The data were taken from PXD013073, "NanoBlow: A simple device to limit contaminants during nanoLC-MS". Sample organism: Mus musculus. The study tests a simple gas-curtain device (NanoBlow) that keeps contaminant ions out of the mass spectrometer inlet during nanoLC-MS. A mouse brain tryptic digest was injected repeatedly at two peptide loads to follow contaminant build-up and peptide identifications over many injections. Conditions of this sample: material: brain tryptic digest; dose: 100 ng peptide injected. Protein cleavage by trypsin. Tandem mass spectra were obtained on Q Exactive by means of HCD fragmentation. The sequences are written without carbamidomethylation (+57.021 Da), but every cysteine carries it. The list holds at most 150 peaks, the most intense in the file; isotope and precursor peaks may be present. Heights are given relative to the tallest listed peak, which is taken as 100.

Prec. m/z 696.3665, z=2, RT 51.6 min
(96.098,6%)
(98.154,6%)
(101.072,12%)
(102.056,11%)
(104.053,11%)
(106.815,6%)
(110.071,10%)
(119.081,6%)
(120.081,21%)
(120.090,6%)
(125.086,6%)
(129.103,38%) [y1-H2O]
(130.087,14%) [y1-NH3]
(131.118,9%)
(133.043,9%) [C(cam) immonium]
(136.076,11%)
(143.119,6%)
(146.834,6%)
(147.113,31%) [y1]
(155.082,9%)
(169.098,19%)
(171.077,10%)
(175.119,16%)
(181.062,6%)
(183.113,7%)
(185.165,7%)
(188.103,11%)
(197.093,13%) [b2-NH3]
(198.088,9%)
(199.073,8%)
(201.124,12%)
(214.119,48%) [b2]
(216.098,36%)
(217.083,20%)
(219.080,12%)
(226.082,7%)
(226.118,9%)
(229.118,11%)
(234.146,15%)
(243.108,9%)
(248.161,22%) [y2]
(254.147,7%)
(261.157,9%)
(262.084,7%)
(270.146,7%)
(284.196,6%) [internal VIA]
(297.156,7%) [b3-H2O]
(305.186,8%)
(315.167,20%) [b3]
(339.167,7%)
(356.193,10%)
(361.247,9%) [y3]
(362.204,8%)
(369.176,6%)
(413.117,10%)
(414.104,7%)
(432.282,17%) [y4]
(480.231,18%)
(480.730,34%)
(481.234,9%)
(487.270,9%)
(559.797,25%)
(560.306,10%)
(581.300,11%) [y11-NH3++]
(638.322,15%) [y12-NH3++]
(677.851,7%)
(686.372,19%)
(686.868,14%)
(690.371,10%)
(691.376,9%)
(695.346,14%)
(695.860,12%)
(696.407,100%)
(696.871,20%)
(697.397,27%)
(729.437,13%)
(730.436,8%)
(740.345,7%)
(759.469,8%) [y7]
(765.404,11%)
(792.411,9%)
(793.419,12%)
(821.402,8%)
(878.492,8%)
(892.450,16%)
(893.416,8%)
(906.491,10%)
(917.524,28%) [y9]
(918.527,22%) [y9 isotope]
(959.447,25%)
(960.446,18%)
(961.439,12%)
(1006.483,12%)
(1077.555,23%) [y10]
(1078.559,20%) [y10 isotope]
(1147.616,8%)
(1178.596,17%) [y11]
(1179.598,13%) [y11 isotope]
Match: VNTCGTDVIALTK
Est. probability: 0.99
Chemical formula: C58H102N16O21S | Theoretical neutral mass: 1390.7126 Da | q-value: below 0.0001 | Source protein: BLOC-1-related complex subunit 7 (Borcs7, Q9CRC6) | Position in protein: 24-36 | Taxon: Mus musculus | Precursor neutral mass: 1390.718 Da | Order not fixed by the main ion series: V1-N2, G5-T6, D7-I9